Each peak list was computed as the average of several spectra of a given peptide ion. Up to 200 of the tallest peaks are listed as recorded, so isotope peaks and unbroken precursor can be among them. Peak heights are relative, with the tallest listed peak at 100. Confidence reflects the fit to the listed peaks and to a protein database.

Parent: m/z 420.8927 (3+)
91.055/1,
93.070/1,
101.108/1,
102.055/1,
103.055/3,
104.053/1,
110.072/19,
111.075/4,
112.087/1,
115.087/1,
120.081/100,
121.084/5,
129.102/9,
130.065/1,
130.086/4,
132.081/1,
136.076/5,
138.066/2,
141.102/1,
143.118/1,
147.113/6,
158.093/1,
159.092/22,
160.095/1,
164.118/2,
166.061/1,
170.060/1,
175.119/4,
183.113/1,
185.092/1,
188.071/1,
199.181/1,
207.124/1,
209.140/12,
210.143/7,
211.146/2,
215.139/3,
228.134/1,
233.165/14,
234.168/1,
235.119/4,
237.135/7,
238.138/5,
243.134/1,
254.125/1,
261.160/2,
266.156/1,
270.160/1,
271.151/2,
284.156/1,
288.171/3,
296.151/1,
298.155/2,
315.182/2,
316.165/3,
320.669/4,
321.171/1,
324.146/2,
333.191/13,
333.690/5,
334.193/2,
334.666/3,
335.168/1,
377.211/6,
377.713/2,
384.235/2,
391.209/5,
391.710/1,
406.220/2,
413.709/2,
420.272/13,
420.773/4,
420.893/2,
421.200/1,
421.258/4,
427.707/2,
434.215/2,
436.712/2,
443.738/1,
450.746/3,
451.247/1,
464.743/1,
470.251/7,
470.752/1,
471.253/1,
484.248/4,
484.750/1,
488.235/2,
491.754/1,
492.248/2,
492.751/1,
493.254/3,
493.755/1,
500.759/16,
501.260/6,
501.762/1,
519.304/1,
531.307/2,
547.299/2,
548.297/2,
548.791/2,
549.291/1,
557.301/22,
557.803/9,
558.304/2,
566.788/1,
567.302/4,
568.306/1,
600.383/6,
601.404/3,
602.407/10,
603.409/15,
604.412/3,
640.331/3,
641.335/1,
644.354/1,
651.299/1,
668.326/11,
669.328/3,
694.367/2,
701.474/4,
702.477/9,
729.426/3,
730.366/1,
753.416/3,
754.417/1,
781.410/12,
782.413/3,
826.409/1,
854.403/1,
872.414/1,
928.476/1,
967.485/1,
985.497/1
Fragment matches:
m/z 147.113: y1 +K
m/z 333.191: y2 +W
m/z 470.251: y3 +H
m/z 567.302: y4 +P
m/z 284.156: y4++
m/z 730.366: y5 +Y
m/z 443.738: y6++ +R
m/z 500.759: y7++ +N
m/z 557.301: y8++ +L
m/z 261.160: b2 +FL
m/z 531.307: b4 +NR
m/z 266.156: b4++
m/z 694.367: b5 +Y
m/z 928.476: b7 +PH
m/z 464.743: b7++
m/z 129.102: y1-H2O
m/z 130.086: y1-NH3
m/z 315.182: y2-H2O
m/z 316.165: y2-NH3
m/z 549.291: y4-H2O
m/z 492.248: y7-NH3++
m/z 233.165: a2
m/z 420.893: p+++
m/z 207.124: internal-PH-CO
m/z 228.134: internal-LN
m/z 235.119: internal-PH
m/z 271.151: internal-NR
m/z 296.151: internal-HW-CO
m/z 324.146: internal-HW
m/z 384.235: internal-LNR
m/z 421.200: internal-PHW
m/z 434.215: internal-NRY
m/z 547.299: internal-LNRY
m/z 101.108: immonium K
m/z 110.072: immonium H
m/z 112.087: immonium R-NH3
m/z 120.081: immonium F
m/z 136.076: immonium Y
m/z 159.092: immonium W
m/z 111.075: immonium H isotope
m/z 121.084: immonium F isotope
m/z 160.095: immonium W isotope
m/z 234.168: a2 isotope
m/z 334.193: y2 isotope
m/z 471.253: y3 isotope
m/z 492.751: y7-NH3++ isotope
m/z 501.260: y7++ isotope
m/z 501.762: y7++ 2nd isotope
m/z 557.803: y8++ isotope
m/z 558.304: y8++ 2nd isotope
m/z 568.306: y4 isotope
Suggested sequence: FLNRYPHWK, probability 99%
Formula: C62H85N17O12 | Protein's organism: Escherichia coli

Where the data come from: This one is from Escherichia coli. MS/MS fragmentation: HCD.